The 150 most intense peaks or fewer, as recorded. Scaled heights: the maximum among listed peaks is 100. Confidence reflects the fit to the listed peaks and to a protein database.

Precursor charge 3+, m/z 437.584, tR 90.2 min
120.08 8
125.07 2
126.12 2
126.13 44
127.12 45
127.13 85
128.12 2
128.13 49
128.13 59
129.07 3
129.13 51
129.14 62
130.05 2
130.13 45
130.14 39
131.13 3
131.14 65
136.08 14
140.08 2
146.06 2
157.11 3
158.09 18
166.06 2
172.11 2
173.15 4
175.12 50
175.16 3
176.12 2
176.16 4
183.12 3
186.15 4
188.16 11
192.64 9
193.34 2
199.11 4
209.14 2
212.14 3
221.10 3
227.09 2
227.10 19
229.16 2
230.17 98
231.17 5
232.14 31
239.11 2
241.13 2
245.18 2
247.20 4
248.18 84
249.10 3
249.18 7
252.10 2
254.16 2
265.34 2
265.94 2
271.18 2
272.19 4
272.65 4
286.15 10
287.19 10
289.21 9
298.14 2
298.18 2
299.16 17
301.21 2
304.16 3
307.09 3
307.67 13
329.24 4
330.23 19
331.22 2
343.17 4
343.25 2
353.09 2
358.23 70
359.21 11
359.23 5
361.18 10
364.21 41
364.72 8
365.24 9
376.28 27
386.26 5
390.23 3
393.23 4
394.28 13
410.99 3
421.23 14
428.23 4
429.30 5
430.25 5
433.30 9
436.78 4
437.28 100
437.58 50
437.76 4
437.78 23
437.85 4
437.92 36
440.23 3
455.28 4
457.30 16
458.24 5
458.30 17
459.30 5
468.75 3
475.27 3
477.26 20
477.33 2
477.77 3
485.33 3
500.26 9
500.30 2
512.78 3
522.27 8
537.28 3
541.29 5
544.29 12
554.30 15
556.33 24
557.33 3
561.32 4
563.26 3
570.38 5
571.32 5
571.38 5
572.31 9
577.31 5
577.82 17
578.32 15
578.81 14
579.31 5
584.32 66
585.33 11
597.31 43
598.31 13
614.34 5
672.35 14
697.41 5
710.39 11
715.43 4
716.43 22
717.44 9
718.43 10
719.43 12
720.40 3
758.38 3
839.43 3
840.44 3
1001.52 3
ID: [TMT6plex]-GAPELPREGR
Conf.: very strong
Theoretical neutral mass: 1309.7305 Da | Bonds covered: 8 of 9 | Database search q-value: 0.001 | Species: Homo sapiens | Order taken from the database: P6-R7
Matched peaks: tag reporter at 126.12; tag reporter at 126.13; tag reporter at 127.12; tag reporter at 127.13; tag reporter at 128.12; tag reporter at 128.13; tag reporter at 128.13; tag reporter at 129.13; tag reporter at 129.14; tag reporter at 130.13; tag reporter at 130.14; tag reporter at 131.13; tag reporter at 131.14; y1-H2O at 157.11; y1-NH3 at 158.09; y1 at 175.12; y1 13C at 176.12; whole tag at 230.17; whole tag 13C at 231.17; y2 at 232.14; b1 at 287.19; int APE at 298.14; y5-NH3²⁺ at 299.16; y5²⁺ at 307.67; a2 at 330.23; y3-H2O at 343.17; b2 at 358.23; b2 13C at 359.23; y3 at 361.18; y6²⁺ at 364.21; y6²⁺ 13C at 364.72; prec³⁺ at 437.58; int PREG at 440.23; b3 at 455.28; y8-NH3²⁺ at 468.75; y8²⁺ at 477.26; y8²⁺ 13C at 477.77; y4-NH3 at 500.26; y9²⁺ at 512.78; a4 at 556.33; a4 13C at 557.33; b4 at 584.32; b4 13C at 585.33; y5-NH3 at 597.31; y5-NH3 13C at 598.31; y5 at 614.34; b5 at 697.41; y6-NH3 at 710.39; y7-NH3 at 839.43; y7-NH3 13C at 840.44

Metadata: Source species: Homo sapiens. Sample conditions: material: lung tissue; clinical group: never-smoker lung adenocarcinoma without EGFR or ALK alteration; extract: tryptic peptides, high-pH reversed-phase fraction, global proteome; fraction: 23. Proteins were proteolysed with trypsin. Acquired on Q Exactive with HCD.